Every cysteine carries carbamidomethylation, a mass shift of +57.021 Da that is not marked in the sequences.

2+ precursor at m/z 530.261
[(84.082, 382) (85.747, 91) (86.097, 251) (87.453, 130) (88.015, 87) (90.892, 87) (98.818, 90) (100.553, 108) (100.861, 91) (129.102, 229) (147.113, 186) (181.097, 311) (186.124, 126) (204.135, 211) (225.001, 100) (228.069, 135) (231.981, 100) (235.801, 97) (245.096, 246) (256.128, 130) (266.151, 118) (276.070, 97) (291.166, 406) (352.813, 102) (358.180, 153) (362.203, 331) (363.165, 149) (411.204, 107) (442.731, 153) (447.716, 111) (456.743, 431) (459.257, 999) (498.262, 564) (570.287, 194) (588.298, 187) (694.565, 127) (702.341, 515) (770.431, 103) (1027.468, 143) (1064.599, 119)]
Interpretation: M(ox)PINEPASGK (confident)
PTMs: oxidation on M1
Formula: C44H74N12O16S
Theoretical neutral mass: 1058.5066 Da
Bond coverage: 9 of 9
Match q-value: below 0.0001
Organism: Dicentrarchus labrax
Observed mass: 1058.507 Da
Fragment assignments: y1 at 147.113; y2 at 204.135; y3 at 291.166; y4 at 362.203; y5 at 459.257; y6 at 588.298; y7 at 702.341; y9^2 at 456.743; b2 at 245.096; b3 at 358.180; y1-H2O at 129.102; y2-H2O at 186.124; y6-H2O at 570.287; b2-CH4SO at 181.097; precursor-CH4SO^2 at 498.262; int PAS at 256.128; imm(K-NH3) at 84.082; imm(L/I) at 86.097

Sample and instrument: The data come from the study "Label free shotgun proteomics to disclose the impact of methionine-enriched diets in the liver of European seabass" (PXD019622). The sample was sourced from Dicentrarchus labrax. Sample conditions: material: liver; time: 85 days of feeding. The protein sample was treated with trypsin for digestion. The experiment used Q Exactive as its mass spectrometer.